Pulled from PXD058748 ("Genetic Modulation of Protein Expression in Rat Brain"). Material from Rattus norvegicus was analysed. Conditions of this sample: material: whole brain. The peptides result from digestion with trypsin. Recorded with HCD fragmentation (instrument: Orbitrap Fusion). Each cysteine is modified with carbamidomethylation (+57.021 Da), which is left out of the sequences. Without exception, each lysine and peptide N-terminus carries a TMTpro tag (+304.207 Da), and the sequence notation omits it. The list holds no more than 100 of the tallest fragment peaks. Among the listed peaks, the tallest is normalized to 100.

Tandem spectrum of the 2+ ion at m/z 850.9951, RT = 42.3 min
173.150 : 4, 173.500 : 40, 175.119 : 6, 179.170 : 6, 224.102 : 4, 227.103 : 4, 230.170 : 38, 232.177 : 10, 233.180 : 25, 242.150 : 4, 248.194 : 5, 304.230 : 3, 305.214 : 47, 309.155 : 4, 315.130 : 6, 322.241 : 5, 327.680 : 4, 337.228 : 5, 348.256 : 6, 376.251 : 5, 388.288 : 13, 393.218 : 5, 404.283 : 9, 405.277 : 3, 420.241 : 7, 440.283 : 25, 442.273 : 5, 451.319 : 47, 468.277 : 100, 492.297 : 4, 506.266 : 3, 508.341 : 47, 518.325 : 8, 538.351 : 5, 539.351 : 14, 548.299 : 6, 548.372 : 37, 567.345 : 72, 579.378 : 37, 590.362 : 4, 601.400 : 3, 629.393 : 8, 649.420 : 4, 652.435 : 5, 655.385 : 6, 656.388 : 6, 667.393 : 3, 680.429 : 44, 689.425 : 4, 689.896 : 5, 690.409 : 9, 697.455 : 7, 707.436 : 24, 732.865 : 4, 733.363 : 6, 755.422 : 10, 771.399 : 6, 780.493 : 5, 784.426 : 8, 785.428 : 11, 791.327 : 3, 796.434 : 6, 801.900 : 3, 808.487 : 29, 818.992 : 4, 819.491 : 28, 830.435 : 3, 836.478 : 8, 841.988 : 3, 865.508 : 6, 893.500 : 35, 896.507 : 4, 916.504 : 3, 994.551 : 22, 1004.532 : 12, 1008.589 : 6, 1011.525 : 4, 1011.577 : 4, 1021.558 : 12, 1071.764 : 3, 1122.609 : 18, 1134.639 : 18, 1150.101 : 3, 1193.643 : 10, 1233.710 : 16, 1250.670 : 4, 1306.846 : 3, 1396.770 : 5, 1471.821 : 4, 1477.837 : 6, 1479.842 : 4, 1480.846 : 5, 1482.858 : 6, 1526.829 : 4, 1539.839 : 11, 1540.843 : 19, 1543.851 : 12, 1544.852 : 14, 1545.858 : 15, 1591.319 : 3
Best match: YVLQGEQAGK
Match probability: 0.99
PTMs: only the fixed ones; Theoretical neutral mass: 1699.9754 Da; Mass error: +0.1 ppm; Backbone bonds with an ion: 9 of 9; Species: Rattus norvegicus; Precursor neutral mass: 1699.976 Da; Order not shown by the fragments: none
Annotated peaks: 451.319 y1 | 508.341 y2 | 579.378 y3 | 707.436 y4 | 836.478 y5 | 893.500 y6 | 1021.558 y7 | 1134.639 y8 | 1233.710 y9 | 468.277 b1 | 567.345 b2 | 680.429 b3 | 808.487 b4 | 865.508 b5 | 994.551 b6 | 1122.609 b7 | 1193.643 b8 | 1250.670 b9 | 689.425 y4-H2O | 690.409 y4-NH3 | 1004.532 y7-NH3 | 440.283 a1 | 539.351 a2 | 652.435 a3 | 780.493 a4 | 841.988 prec-H2O^2 | 242.150 int LQ | 315.130 int QGE | 305.214 tag ion